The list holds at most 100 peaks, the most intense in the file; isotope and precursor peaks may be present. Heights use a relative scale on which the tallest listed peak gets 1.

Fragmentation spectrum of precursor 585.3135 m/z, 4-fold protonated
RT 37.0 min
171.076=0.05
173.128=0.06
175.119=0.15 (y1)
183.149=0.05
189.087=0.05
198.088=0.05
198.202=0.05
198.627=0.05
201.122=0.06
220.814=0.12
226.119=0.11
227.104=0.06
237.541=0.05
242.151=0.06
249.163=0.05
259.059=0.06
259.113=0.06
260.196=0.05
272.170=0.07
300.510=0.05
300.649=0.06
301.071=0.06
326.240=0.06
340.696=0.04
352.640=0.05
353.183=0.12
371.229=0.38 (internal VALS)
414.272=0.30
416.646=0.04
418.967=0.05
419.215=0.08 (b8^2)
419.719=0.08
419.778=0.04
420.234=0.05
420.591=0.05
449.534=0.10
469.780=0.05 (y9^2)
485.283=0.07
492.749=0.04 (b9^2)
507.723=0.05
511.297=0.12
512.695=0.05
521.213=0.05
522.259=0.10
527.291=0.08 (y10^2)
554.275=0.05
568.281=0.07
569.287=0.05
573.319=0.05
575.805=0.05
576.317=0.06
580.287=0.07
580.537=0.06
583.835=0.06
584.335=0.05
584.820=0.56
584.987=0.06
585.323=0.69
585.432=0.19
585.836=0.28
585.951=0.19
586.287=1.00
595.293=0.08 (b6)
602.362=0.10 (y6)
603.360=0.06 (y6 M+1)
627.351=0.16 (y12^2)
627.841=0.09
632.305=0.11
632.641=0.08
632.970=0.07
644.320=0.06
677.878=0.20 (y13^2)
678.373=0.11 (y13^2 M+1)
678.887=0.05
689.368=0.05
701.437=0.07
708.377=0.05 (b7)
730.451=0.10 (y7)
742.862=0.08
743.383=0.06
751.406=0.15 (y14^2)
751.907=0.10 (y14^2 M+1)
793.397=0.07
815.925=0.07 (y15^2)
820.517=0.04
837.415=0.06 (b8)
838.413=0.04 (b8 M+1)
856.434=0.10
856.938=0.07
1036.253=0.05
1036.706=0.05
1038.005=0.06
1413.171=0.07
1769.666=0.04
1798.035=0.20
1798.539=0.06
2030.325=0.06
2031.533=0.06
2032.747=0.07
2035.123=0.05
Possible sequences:
#1 KGHNGTIEFTSLDAHKGVALSR - 90%
Molecular formula: C101H164N32O32 | Share of listed intensity explained: 20% | Backbone bonds with an ion: 10 of 21 | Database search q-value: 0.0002 | Order taken from the database: K1-T6, S11-L12, A14-H15, G17-S21

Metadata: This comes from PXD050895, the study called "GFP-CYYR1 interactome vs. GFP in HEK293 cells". The sample was prepared from Homo sapiens. Recorded for this sample: strain: HEK293; material: cell lysate; extract: GFP-Trap affinity pull-down. The protease used was trypsin. Fragmentation by HCD; spectra measured on Q Exactive HF-X.